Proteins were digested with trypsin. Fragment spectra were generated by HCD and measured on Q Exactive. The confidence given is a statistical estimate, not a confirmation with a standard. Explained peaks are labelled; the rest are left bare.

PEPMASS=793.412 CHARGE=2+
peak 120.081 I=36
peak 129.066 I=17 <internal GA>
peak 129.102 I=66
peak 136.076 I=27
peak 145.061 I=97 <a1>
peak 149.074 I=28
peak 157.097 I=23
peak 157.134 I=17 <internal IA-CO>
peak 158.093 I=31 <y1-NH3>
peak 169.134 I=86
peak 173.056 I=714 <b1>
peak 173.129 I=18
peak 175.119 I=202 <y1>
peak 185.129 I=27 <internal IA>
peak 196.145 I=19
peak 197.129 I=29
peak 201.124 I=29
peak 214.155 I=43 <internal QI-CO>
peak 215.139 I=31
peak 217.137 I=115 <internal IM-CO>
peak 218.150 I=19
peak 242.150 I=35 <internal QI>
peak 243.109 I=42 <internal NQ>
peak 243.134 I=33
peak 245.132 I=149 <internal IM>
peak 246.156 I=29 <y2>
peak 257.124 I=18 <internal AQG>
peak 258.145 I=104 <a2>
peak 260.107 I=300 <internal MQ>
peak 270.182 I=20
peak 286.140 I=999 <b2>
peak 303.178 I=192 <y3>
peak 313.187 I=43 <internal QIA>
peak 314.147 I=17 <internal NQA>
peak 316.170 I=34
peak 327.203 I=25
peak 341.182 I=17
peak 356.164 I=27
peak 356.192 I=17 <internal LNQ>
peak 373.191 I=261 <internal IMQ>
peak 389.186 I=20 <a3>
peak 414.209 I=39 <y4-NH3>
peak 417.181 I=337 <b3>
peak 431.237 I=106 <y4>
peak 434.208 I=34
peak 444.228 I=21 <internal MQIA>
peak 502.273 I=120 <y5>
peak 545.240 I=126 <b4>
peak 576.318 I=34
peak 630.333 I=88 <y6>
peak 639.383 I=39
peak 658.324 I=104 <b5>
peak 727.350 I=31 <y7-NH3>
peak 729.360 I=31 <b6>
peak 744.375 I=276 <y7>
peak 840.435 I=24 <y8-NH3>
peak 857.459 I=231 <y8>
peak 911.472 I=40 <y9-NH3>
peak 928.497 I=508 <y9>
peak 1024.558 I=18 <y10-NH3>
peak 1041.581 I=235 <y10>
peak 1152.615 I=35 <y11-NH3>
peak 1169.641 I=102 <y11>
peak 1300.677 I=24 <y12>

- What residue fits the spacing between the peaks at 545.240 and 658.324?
  The difference is 113.084, which corresponds to leucine or isoleucine (L/I), residue mass 113.084.

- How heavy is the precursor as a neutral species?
  1584.809 Da = 2 × (m/z − 1.00728).

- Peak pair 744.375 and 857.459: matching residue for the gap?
  The residue matching the gap of 113.084 is leucine or isoleucine (L/I), residue mass 113.084.

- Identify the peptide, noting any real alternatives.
  #1 [Carbamyl]-EIMQIALNQAQGAR, good, 90%

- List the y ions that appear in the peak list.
  y1, y2, y3, y4, y5, y6, y7, y8, y9, y10, y11 and y12.

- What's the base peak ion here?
  The ion at m/z 286.140 is b2, corresponding to the first 2 residues (EI), charge 1+.

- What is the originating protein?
  Polyribonucleotide nucleotidyltransferase (pnp, A0ABR9Z6Z0), residues 518 to 531.

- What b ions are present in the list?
  b1, b2, b3, b4, b5 and b6.